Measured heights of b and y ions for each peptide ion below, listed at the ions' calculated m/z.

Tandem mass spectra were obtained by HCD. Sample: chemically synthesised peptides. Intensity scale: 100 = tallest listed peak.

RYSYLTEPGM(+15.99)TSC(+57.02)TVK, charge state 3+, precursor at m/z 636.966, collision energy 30
147.113 9 y(1)
246.181 5 y(2)
342.179 1 b(5)++
347.229 3 y(3)
392.703 2 b(6)++
407.204 3 b(3)
498.728 100 y(9)++
507.260 4 y(4)
570.267 21 b(4)
594.292 9 y(5)
683.351 23 b(5)
695.339 15 y(6)
784.399 18 b(6)
842.375 7 y(7)
899.396 16 y(8)
913.441 71 b(7)
996.449 41 y(9)
1067.516 1 b(9)
1125.491 1 y(10)

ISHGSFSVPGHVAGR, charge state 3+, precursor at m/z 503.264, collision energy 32
175.119 6 y(1)
201.123 3 b(2)
232.140 3 y(2)
270.156 38 y(5)++
298.667 10 y(6)++
303.178 23 y(3)
338.182 9 b(3)
347.193 98 y(7)++
395.204 3 b(4)
396.727 2 y(8)++
402.246 33 y(4)
482.236 4 b(5)
485.243 4 b(10)++
513.778 2 y(10)++
539.305 11 y(5)
553.773 3 b(11)++
557.294 1 y(11)++
585.804 7 y(12)++
596.326 29 y(6)
629.304 6 b(6)
654.334 6 y(13)++
693.379 100 y(7)
697.850 2 y(14)++
716.336 15 b(7)
792.448 3 y(8)
815.405 7 b(8)
879.480 5 y(9)
969.479 4 b(10)
1113.580 1 y(11)
1170.601 2 y(12)

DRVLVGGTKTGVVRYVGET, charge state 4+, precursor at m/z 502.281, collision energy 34
120.066 100 y(1)
272.135 3 b(2)
371.204 10 b(3)
399.727 1 b(8)++
480.288 8 b(14)+++
484.288 25 b(4)
514.298 8 b(10)++
534.642 7 b(15)+++
542.809 3 b(11)++
567.665 6 b(16)+++
583.356 8 b(5)
586.672 18 b(17)+++
592.343 3 b(12)++
629.686 16 b(18)+++
631.030 1 y(18)+++
640.378 5 b(6)
697.399 7 b(7)
712.381 4 y(14)++
798.447 11 b(8)
801.460 2 b(15)++
818.457 10 y(16)++
879.505 4 b(17)++
926.542 3 b(9)
979.521 2 y(9)
1080.568 2 y(10)

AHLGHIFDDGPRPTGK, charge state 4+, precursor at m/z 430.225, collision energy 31
147.113 28 y(1)
204.134 32 y(2)
209.103 61 b(2)
258.638 22 b(5)++
315.180 11 b(6)++
322.187 11 b(3)
336.163 7 b(9)+++
356.709 96 y(7)++
379.209 11 b(4)
388.714 6 b(7)++
401.544 7 y(11)+++
402.235 12 y(4)
414.222 38 y(8)++
446.227 12 b(8)++
447.230 25 y(12)+++
466.237 18 y(13)+++
471.736 34 y(9)++
503.741 6 b(9)++
503.932 28 y(14)+++
516.268 71 b(5)
524.595 5 b(15)+++
532.251 5 b(10)++
545.270 100 y(10)++
549.618 6 y(15)+++
601.812 22 y(11)++
629.352 7 b(6)
655.389 5 y(6)
698.852 5 y(13)++
712.410 18 y(7)
827.437 13 y(8)
942.464 18 y(9)
1089.532 8 y(10)

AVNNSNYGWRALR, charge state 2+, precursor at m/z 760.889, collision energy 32
171.113 30 b(2)
175.119 100 y(1)
285.156 24 b(3)
288.203 12 y(2)
359.240 34 y(3)
399.199 6 b(4)
461.256 12 y(7)++
486.231 13 b(5)
518.278 6 y(8)++
561.794 17 y(9)++
618.815 18 y(10)++
675.837 50 y(11)++
725.371 4 y(12)++
758.442 5 y(6)
763.337 4 b(7)
921.505 6 y(7)
1035.548 5 y(8)
1122.580 5 y(9)
1162.539 13 b(10)
1233.576 5 b(11)
1346.660 33 b(12)
1350.666 4 y(11)

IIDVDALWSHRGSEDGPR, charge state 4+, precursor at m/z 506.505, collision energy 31
175.119 4 y(1)
227.175 11 b(2)
272.172 2 y(2)
329.193 52 y(3)
337.497 1 y(9)+++
342.202 4 b(3)
366.508 1 y(10)+++
428.534 3 y(11)+++
437.212 3 y(8)++
444.220 5 y(4)
466.229 2 y(12)+++
489.908 4 y(13)+++
505.742 10 y(9)++
528.250 7 y(14)+++
549.258 43 y(10)++
556.298 1 b(5)
561.273 6 y(15)+++
573.263 1 y(5)
599.615 17 y(16)+++
627.335 3 b(6)
637.310 5 y(17)+++
642.297 77 y(11)++
698.839 34 y(12)++
717.316 5 y(7)
734.358 37 y(13)++
791.871 100 y(14)++
841.406 19 y(15)++
898.919 19 y(16)++

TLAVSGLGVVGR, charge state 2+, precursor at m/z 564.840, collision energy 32
175.119 4 y(1)
215.139 75 b(2)
232.140 6 y(2)
286.176 66 b(3)
300.695 1 y(6)++
331.209 7 y(3)
372.722 1 y(8)++
385.245 5 b(4)
422.256 1 y(9)++
430.277 4 y(4)
457.775 1 y(10)++
472.277 2 b(5)
487.299 28 y(5)
514.317 1 y(11)++
529.298 1 b(6)
600.383 8 y(6)
642.382 1 b(7)
657.404 33 y(7)
699.404 1 b(8)
744.436 100 y(8)
843.505 38 y(9)
897.540 1 b(10)
914.542 71 y(10)
1027.626 1 y(11)

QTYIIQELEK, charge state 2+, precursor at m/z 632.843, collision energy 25
147.113 13 y(1)
230.114 22 b(2)
276.155 9 y(2)
380.216 2 y(6)++
389.239 7 y(3)
393.177 8 b(3)
436.758 4 y(7)++
506.261 5 b(4)
518.282 17 y(4)
518.290 17 y(8)++
568.814 1 y(9)++
619.345 2 b(5)
646.341 54 y(5)
759.425 100 y(6)
872.509 31 y(7)
989.530 1 b(8)
1035.572 41 y(8)
1118.573 1 b(9)
1136.620 6 y(9)

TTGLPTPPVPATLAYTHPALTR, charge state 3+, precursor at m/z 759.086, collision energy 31
175.119 2 y(1)
203.103 6 b(2)
260.124 19 b(3)
347.703 1 y(6)++
373.208 7 b(4)
557.341 8 y(5)
571.309 1 b(6)
694.399 3 y(6)
706.388 14 y(13)++
795.447 2 y(7)
804.449 6 y(15)++
852.975 100 y(16)++
903.499 4 y(17)++
952.025 11 y(18)++
958.510 3 y(8)
1029.548 3 y(9)
1411.769 12 y(13)
1607.890 2 y(15)

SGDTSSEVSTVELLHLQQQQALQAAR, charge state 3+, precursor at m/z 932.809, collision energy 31
145.061 43 b(2)
175.119 41 y(1)
246.156 17 y(2)
260.088 100 b(3)
317.193 27 y(3)
361.135 81 b(4)
443.249 5 y(8)++
445.252 32 y(4)
448.167 31 b(5)
535.199 8 b(6)
558.336 21 y(5)
629.373 32 y(6)
664.242 27 b(7)
696.379 41 y(12)++
757.432 22 y(7)
763.310 14 b(8)
809.463 15 y(14)++
873.984 20 y(15)++
885.490 22 y(8)
923.518 13 y(16)++
974.042 9 y(17)++
1013.549 28 y(9)
1017.558 62 y(18)++
1067.092 17 y(19)++
1131.614 7 y(20)++
1141.607 46 y(10)
1254.691 45 y(11)
1391.750 43 y(12)
1504.834 12 y(13)

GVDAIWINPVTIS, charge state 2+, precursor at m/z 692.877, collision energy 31
106.050 10 y(1)
157.097 18 b(2)
219.134 46 y(2)
272.124 56 b(3)
320.182 11 y(3)
343.161 100 b(4)
456.245 47 b(5)
516.303 47 y(5)
630.346 19 y(6)
642.325 30 b(6)
755.409 20 b(7)
869.452 22 b(8)
929.509 11 y(8)
1166.620 11 b(11)

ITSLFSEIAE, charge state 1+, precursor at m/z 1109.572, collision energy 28
148.060 5 y(1)
215.139 23 b(2)
219.098 14 y(2)
302.171 58 b(3)
332.182 16 y(3)
415.255 45 b(4)
562.324 67 b(5)
649.356 23 b(6)
695.325 12 y(6)
778.398 100 b(7)
808.409 4 y(7)
891.482 34 b(8)
895.441 1 y(8)
962.519 11 b(9)
996.488 1 y(9)

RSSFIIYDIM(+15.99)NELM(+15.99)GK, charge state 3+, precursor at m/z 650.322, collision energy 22
147.113 5 y(1)
204.134 40 y(2)
296.166 2 b(5)++
351.170 20 y(3)
352.708 12 b(6)++
354.173 2 y(6)++
427.691 22 y(7)++
434.240 12 b(7)++
464.254 21 y(4)
478.241 11 b(4)
484.233 31 y(8)++
491.753 24 b(8)++
541.746 12 y(9)++
548.295 15 b(9)++
591.325 68 b(5)
593.296 11 y(5)
621.813 26 b(10)++
623.278 32 y(10)++
678.834 6 b(11)++
679.820 7 y(11)++
704.409 100 b(6)
707.339 51 y(6)
743.356 30 b(12)++
799.898 6 b(13)++
854.375 73 y(7)
867.472 26 b(7)
873.415 15 b(14)++
967.459 21 y(8)
982.499 74 b(8)
1082.486 28 y(9)
1095.583 13 b(9)
1242.619 2 b(10)
1245.549 22 y(10)
1358.633 3 y(11)